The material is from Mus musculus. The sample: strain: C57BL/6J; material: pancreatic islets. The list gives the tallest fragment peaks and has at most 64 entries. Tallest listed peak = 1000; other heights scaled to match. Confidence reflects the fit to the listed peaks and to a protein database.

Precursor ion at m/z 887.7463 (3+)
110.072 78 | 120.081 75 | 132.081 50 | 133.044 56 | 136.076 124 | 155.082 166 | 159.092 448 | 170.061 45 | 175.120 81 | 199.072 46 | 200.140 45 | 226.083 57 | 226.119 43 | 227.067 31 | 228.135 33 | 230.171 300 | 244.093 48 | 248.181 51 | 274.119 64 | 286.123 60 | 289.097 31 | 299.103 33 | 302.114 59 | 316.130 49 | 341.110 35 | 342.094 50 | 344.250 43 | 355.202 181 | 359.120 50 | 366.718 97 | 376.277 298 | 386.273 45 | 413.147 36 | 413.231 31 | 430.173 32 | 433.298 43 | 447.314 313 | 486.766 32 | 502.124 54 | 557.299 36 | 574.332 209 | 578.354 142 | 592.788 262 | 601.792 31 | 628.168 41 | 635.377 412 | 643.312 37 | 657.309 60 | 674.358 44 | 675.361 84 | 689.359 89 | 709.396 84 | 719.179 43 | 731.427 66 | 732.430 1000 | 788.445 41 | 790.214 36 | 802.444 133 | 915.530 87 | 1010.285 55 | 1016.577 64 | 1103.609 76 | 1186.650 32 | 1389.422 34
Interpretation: [+229.1629]-RHADGSFS[+79.9663]DEM[+15.9949]STILDNLATR
Reliability: possible, 60%
Other contenders: [+229.1629]-RHADGS[+79.9663]FSDEM[+15.9949]STILDNLATR (unlikely, 35%)
From protein: Pro-glucagon (Gcg, P55095); Protein's organism: Mus musculus
Fragment assignments (top candidate): 110.072 = imm. H | 120.081 = imm. F | 175.120 = y1 | 230.171 = cleaved tag | 244.093 = internal ADG | 355.202 = b4^2+ | 386.273 = b1 | 574.332 = y5 | 592.788 = b9-98^2+ | 657.309 = b10-98^2+ | 689.359 = y6 | 709.396 = b4 | 802.444 = y7 | 915.530 = y8 | 1016.577 = y9 | 1103.609 = y10 | 1186.650 = y11-64